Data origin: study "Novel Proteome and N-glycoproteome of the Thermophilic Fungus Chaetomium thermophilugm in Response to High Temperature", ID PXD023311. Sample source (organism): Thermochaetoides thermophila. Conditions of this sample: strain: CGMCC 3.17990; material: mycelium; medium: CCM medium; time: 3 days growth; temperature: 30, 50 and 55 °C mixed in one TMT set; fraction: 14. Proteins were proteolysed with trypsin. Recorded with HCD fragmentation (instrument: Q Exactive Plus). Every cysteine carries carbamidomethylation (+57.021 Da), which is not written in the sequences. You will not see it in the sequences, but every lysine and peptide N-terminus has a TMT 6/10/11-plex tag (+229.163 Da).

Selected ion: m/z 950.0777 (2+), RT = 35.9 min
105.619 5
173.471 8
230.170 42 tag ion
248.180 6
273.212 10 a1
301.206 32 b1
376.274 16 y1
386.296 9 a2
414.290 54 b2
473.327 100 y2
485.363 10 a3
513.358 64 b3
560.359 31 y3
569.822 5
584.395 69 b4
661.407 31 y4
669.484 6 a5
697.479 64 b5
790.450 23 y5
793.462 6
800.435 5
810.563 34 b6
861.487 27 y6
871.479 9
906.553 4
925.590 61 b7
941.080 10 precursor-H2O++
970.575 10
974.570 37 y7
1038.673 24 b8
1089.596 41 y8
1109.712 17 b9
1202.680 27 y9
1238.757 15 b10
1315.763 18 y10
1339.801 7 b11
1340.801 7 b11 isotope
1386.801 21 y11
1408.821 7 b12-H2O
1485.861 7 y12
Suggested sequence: ALVALIDLAETSPK 99%
PTMs: only the fixed ones | Calculated monoisotopic mass: 1898.1494 Da | Error: -4.5 ppm | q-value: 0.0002 | Source protein: Importin N-terminal domain-containing protein (CTHT_0048920, G0SB52) | Species: Chaetomium thermophilum